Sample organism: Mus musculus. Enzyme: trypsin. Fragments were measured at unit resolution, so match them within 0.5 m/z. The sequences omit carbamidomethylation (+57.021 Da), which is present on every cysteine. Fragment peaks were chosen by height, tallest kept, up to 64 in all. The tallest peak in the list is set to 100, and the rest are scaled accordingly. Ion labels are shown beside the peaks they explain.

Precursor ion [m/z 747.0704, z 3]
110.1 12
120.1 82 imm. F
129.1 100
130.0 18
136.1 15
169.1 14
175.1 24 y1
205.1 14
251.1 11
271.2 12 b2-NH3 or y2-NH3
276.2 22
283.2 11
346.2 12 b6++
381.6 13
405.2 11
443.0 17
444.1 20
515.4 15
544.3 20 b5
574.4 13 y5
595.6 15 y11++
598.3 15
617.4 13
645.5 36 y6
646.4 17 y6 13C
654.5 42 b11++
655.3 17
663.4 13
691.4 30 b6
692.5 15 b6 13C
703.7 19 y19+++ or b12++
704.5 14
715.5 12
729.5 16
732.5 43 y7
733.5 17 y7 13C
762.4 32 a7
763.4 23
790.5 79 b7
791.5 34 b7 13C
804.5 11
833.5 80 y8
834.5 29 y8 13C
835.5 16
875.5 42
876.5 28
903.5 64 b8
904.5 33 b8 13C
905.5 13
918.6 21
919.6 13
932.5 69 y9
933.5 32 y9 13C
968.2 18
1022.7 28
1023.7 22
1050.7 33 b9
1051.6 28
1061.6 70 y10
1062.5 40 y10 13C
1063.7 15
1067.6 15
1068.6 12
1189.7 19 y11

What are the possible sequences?
MRGQAFVIFKEVTSATNALR (99%)

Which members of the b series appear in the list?
b5, b6, b7, b8, b9 and b11.

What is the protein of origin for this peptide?
U1 small nuclear ribonucleoprotein A (Snrpa, Q62189), residues 57 to 76.

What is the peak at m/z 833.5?
m/z: 833.5 | Ion: y8 | Description: the last 8 residues (TSATNALR), charge 1+